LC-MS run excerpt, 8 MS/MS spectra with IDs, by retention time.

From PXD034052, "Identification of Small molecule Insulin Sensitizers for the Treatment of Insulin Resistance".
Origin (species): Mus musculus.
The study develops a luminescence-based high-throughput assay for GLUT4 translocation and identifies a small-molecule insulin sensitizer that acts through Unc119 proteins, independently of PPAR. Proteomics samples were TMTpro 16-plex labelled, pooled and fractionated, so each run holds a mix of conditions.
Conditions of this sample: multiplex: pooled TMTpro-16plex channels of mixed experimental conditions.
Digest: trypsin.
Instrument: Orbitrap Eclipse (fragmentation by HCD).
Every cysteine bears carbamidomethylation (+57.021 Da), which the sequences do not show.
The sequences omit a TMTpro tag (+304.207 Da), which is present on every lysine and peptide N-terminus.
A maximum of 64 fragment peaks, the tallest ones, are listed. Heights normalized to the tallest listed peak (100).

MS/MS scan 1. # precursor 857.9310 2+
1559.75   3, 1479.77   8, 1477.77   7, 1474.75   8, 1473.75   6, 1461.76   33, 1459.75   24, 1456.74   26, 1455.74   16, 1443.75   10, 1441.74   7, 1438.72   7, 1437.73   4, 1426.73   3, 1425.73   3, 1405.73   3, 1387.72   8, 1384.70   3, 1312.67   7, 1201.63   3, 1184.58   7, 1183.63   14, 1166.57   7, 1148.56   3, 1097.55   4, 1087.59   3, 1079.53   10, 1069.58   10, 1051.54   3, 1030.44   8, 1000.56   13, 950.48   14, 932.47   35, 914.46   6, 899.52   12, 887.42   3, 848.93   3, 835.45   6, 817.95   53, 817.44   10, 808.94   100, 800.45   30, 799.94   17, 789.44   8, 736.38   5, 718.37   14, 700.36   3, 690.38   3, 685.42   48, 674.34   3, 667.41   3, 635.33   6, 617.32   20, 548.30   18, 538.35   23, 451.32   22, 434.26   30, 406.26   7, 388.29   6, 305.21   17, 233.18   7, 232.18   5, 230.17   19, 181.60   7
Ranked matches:
1) ENS[Phospho]TVDFSK, fairly high
2) ENST[Phospho]VDFSK, very low
These differ only in where the modification sits.
PTMs: phosphorylation on S3
Formula: C59[13C]14H118N13[15N]4O27P
Cleavages seen: 8 of 8
Fragment assignments (first sequence): y1 451.32 | y2 538.35 | y3 685.42 | y4 800.45 | y5 899.52 | y6 1000.56 | b1 434.26 | b2 548.30 | b6 1030.44 | y3-18 667.41 | y7-98 1069.58 | y8-98 1183.63 | b3-98 617.32 | b4-98 718.37 | b5-98 817.44 | b6-98 932.47 | b7-98 1079.53 | b8-98 1166.57 | a1 406.26 | precursor-98^2 808.94 | precursor-18^2 848.93 | tag ion 305.21

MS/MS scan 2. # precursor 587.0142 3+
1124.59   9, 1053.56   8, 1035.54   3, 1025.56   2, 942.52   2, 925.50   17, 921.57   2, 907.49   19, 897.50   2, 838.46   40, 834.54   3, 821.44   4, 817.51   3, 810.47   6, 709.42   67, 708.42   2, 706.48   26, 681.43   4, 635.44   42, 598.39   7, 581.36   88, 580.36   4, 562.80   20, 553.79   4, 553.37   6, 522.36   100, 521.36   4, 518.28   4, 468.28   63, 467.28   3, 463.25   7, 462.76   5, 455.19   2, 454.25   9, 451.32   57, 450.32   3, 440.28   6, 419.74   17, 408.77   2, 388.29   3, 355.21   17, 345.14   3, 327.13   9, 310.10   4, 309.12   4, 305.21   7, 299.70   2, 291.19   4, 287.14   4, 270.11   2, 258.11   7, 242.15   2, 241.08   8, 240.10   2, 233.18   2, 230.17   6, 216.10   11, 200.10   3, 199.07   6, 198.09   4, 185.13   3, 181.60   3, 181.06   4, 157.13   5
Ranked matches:
1) YIASAGADALAK, high
PTMs: only the fixed ones
Formula: C67[13C]14H133N15[15N]4O23
Cleavages seen: 7 of 11
Peptide ends: one end was not made by the enzyme
Fragment assignments: y1 451.32 | y2 522.36 | y3 635.44 | y4 706.48 | b1 468.28 | b2 581.36 | b5 810.47 | b8 1053.56 | b9 1124.59 | b8-18 1035.54 | a1 440.28 | a2 553.37 | a8 1025.56 | internal IA-28 157.13 | internal IA 185.13 | internal SAG-18 198.09 | internal AGA 200.10 | internal SAG 216.10 | internal ADA 258.11 | internal ASAG 287.14 | tag ion 305.21

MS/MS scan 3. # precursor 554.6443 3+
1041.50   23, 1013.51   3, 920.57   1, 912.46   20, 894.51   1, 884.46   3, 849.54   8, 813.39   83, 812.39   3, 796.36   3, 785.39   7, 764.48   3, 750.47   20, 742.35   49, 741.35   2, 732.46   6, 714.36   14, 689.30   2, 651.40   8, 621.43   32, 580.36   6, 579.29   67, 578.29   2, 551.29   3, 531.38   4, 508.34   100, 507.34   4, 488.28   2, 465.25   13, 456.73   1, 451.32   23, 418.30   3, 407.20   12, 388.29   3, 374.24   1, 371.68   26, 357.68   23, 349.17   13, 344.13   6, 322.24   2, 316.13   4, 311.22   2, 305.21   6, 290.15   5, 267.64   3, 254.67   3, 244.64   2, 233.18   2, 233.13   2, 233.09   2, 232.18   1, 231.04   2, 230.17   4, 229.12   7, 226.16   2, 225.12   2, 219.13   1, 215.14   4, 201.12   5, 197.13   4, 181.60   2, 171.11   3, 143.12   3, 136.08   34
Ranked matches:
1) CNYAVELGK, high
PTMs: only the fixed ones
Formula: C61[13C]14H122N14[15N]4O21S
Cleavages seen: 8 of 8
Peptide ends: one end was not made by the enzyme
Fragment assignments: y1 451.32 | y1^2 226.16 | y2 508.34 | y2^2 254.67 | y3 621.43 | y3^2 311.22 | y4 750.47 | y5 849.54 | y6 920.57 | b1 465.25 | b2 579.29 | b3 742.35 | b4 813.39 | b5 912.46 | b6 1041.50 | y4-18 732.46 | b4-17 796.36 | a2 551.29 | a3 714.36 | a4 785.39 | a5 884.46 | a6 1013.51 | internal AV-28 143.12 | internal AV 171.11 | internal VE-28 201.12 | internal VE 229.12 | immonium Y 136.08 | tag ion 305.21

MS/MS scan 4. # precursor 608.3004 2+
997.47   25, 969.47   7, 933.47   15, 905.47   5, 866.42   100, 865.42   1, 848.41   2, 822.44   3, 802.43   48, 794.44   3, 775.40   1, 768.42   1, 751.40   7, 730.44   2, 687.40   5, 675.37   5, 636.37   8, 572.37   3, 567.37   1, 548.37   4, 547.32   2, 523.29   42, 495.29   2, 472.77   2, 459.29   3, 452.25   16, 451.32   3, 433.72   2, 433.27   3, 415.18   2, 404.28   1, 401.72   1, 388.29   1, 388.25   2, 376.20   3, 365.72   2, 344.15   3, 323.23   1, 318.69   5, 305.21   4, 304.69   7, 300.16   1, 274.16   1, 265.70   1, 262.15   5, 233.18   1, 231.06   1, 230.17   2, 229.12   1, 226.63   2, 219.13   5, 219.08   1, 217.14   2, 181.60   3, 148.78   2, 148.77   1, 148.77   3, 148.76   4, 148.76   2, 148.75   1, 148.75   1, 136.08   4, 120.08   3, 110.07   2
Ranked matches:
1) M[Oxidation]ALDDMIS, high
PTMs: oxidation on M1
Formula: C44[13C]7H87N9[15N]2O18S2
Cleavages seen: 6 of 7
Peptide ends: one end was not made by the enzyme
Fragment assignments: y2 219.13 | b1 452.25 | b2 523.29 | b3 636.37 | b4 751.40 | b5 866.42 | b6 997.47 | b2-64 459.29 | b3-64 572.37 | b4-64 687.40 | b5-64 802.43 | b5-18 848.41 | b6-64 933.47 | a2 495.29 | a6 969.47 | internal LD 229.12 | internal DD 231.06 | internal ALD 300.16 | internal LDD 344.15 | internal ALDD 415.18 | tag ion 305.21

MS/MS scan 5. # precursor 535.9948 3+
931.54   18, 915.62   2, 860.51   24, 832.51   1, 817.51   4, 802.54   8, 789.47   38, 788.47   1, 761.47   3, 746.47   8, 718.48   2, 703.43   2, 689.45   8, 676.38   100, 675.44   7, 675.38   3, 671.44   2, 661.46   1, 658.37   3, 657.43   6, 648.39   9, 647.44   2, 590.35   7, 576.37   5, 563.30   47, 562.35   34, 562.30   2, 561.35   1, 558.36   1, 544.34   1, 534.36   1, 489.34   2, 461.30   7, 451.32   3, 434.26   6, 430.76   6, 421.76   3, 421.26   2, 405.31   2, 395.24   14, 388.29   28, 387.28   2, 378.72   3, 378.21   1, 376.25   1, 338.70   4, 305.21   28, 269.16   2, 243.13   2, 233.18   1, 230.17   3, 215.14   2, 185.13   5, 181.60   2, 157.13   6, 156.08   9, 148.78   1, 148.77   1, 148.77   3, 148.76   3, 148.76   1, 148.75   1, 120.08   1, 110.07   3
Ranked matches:
1) EEILAALE[Dehydrated]K, fairly high
PTMs: dehydration on E8
Formula: C61[13C]14H126N12[15N]4O21
Cleavages seen: 8 of 8
Fragment assignments: y1 451.32 | y2 562.35 | y3 675.44 | y4 746.47 | y5 817.51 | b1 434.26 | b2 563.30 | b3 676.38 | b4 789.47 | b5 860.51 | b6 931.54 | y2-18 544.34 | y3-18 657.43 | b3-18 658.37 | a3 648.39 | a4 761.47 | a5 832.51 | internal LA-28 157.13 | internal LA 185.13 | internal EI-28 215.14 | internal EI 243.13 | tag ion 305.21

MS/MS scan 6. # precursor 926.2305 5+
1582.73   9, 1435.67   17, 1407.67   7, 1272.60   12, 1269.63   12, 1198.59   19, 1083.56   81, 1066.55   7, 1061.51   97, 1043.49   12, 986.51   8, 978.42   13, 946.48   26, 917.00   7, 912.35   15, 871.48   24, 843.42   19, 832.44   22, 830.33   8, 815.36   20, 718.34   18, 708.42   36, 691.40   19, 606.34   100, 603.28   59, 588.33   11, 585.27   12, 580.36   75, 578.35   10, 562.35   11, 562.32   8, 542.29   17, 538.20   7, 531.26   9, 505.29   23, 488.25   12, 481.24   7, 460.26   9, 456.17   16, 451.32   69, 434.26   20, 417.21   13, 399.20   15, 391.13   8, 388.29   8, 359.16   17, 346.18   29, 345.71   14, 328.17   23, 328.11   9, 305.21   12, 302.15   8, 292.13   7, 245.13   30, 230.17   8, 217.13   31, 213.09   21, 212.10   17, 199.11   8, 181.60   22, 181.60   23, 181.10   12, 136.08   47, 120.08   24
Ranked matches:
1) EATPENDPNYFM[Oxidation]NEPTFYTSDGVPFTAADPDYQEK selected as M+2, fairly high
2) EATPENDPNYFMNEP[Oxidation]TFYTSDGVPFTAADPDYQEK selected as M+2, very low
These differ only in where the modification sits.
PTMs: oxidation on M12
Formula: C194[13C]14H296N42[15N]4O71S
Cleavages seen: 18 of 34
Fragment assignments (first sequence): y1 451.32 | y2 580.36 | y3 708.42 | y4 871.48 | y5 986.51 | y6 1083.56 | y6^2 542.29 | y7 1198.59 | y8 1269.63 | y12^2 843.42 | b1 434.26 | b2 505.29 | b3 606.34 | b5 832.44 | b6 946.48 | b7 1061.51 | b9 1272.60 | b10 1435.67 | b11 1582.73 | y2-18 562.35 | y3-17 691.40 | y3-18^2 345.71 | y6-17 1066.55 | b3-18 588.33 | b7-18 1043.49 | a3 578.35 | a10 1407.67 | internal TP-18 181.10 | internal TP 199.11 | internal PN 212.10 | internal DP 213.09 | internal PF-28 217.13 | internal PF 245.13 | internal YQ 292.13 | internal DPD 328.11 | internal PTF-18 328.17 | internal PTF 346.18 | internal SDGV 359.16 | internal M[Oxidation]NE 391.13 | internal PFTA 417.21 | internal PEND 456.17 | internal PFTAA 488.25 | internal FM[Oxidation]NE 538.20 | internal PFTAAD 603.28 | immonium F 120.08 | immonium Y 136.08 | tag ion 305.21

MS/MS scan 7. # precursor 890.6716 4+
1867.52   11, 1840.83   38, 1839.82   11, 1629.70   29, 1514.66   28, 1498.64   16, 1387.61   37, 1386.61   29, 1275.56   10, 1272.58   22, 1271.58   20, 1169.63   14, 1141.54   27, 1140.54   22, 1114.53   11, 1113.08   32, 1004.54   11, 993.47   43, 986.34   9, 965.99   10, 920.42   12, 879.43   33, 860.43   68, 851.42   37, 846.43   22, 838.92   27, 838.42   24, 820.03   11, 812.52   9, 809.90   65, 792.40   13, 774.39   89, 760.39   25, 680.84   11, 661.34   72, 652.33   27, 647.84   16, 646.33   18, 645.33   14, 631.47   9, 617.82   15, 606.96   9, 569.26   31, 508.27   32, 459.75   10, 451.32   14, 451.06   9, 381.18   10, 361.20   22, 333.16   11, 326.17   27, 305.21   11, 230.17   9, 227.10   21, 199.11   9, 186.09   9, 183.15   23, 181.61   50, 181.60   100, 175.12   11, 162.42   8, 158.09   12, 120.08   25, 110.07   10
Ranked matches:
1) SASRPDAGTSSPEATPLDQDMFNSFHFWR selected as M+1, high
PTMs: only the fixed ones
Formula: C150[13C]7H229N41[15N]2O50S
Cleavages seen: 18 of 28
Fragment assignments: y1 175.12 | y2 361.20 | y3 508.27 | y4 645.33 | y5 792.40 | y6 879.43 | y7 993.47 | y8 1140.54 | y9 1271.58 | y10 1386.61 | y11 1514.66 | y12 1629.70 | y14 1839.82 | y14^2 920.42 | b6^2 459.75 | b10^2 617.82 | b11^2 661.34 | b13^2 774.39 | b14^2 809.90 | b15^2 860.43 | y1-17 158.09 | b11-18^2 652.33 | b15-18^2 851.42 | internal TP 199.11 | internal PE 227.10 | internal PLD 326.17 | internal PLDQD 569.26 | immonium H 110.07 | immonium F 120.08 | tag ion 305.21 | y4 isotope 646.33 | y8 isotope 1141.54 | y9 isotope 1272.58 | y10 isotope 1387.61 | y14 isotope 1840.83

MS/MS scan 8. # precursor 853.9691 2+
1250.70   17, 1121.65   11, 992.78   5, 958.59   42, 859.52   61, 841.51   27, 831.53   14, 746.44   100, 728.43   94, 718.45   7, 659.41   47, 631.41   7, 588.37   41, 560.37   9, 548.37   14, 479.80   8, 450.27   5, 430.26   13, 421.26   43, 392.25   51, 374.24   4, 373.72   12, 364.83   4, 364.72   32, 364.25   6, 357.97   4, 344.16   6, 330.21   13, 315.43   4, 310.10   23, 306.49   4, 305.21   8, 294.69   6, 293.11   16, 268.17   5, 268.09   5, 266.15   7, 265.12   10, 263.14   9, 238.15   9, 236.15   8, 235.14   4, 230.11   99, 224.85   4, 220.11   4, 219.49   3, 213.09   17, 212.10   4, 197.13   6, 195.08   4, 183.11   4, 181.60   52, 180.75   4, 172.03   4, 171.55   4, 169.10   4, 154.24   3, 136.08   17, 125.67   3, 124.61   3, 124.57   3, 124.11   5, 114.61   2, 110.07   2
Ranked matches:
1) SPVASIVYELNPN, high
PTMs: only the fixed ones
Formula: C71[13C]7H124N16[15N]2O24
Cleavages seen: 10 of 12
Peptide ends: one end was not made by the enzyme
Fragment assignments: y2 230.11 | y3 344.16 | b1 392.25 | b3 588.37 | b4 659.41 | b5 746.44 | b6 859.52 | b7 958.59 | b8 1121.65 | b9 1250.70 | y2-18 212.10 | y2-17 213.09 | b5-18 728.43 | b6-18 841.51 | a1 364.25 | a3 560.37 | a4 631.41 | a5 718.45 | a6 831.53 | internal PV 197.13 | internal VY-28 235.14 | internal VY 263.14 | internal YE-28 265.12 | internal PVA 268.17 | internal YE 293.11 | immonium Y 136.08 | tag ion 305.21